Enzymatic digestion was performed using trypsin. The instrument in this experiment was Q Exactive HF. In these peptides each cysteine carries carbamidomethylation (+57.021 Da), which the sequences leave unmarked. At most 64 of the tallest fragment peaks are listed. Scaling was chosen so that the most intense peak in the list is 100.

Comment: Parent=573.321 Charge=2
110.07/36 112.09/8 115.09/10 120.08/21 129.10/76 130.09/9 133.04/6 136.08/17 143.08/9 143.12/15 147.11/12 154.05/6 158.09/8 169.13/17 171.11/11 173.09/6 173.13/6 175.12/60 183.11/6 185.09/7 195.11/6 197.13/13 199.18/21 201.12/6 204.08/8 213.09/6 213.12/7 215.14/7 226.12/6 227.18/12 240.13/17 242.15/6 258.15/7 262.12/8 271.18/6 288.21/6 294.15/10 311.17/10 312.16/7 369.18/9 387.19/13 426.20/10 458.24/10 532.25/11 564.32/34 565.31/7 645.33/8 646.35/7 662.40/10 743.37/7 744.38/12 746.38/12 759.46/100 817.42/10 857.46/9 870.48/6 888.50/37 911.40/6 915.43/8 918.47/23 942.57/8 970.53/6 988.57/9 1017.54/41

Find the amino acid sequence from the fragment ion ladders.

Taking the precursor at m/z 573.321 with its charge of 2+, we get a neutral mass of 1144.627 Da.

y ladder from the C-terminus, baseline water + proton = 19.018:
y1 175.12: +156.10 = R
y2 288.21: +113.09 = L/I
y(n) 662.40: +374.19 = a gap, left open
y(n) 759.46: +97.06 = P
y(n) 888.50: +129.04 = E
y(n) 1017.54: +129.04 = E
From the end of the y ladder to the whole peptide (MH+): 128.09 = K

Starting from a proton (1.007), the b series reads from the N-terminus:
b2 258.15: +257.14 = a gap that fits E + K, or R + T (order open)
b3 387.19: +129.04 = E

From these steps alone: KEEP[374.19 Da]LR. Leu and Ile weigh the same, so both are written L.

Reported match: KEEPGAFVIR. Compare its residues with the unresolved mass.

The gap of 374.19 is GAFV, calculated 374.195.
Whole peptide: calculated 1144.624 Da, measured 1144.627.

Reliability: 0.99
Peaks accounted for: 175.12 y1, 288.21 y2, 662.40 y6, 759.46 y7, 888.50 y8, 1017.54 y9, 258.15 b2, 387.19 b3, 158.09 y1-NH3, 271.18 y2-NH3, 870.48 y8-H2O, 240.13 b2-H2O, 369.18 b3-H2O, 564.32 precursor-H2O²⁺, 226.12 int. PGA, 112.09 imm. R-NH3, 120.08 imm. F